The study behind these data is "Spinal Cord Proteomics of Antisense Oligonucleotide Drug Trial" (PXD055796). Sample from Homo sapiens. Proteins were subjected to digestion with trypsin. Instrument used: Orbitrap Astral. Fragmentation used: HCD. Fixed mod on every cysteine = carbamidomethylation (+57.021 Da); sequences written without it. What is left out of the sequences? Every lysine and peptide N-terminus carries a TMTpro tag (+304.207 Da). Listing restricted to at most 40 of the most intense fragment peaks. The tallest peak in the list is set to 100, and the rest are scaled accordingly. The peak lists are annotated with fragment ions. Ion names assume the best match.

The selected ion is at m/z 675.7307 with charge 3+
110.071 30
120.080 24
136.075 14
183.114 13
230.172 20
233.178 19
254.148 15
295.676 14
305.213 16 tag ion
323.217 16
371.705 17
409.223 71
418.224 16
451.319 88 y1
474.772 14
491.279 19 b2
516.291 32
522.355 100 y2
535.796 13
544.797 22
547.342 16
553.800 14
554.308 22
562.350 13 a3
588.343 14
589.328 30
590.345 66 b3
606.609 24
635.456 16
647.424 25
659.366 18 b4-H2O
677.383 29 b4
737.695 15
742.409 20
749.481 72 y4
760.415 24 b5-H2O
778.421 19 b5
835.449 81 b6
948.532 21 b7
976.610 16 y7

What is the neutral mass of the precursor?
Neutral mass: 2024.170 Da; formula: (m/z − 1.00728) × 3.

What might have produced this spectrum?
DAVSTGLTGAVNLAK
Confidence: 99%
Other contenders: -

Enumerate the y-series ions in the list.
y1, y2, y4 and y7.

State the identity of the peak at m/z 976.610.
m/z 976.610 is labelled y7, which refers to the last 7 residues (GAVNLAK), charge 1+.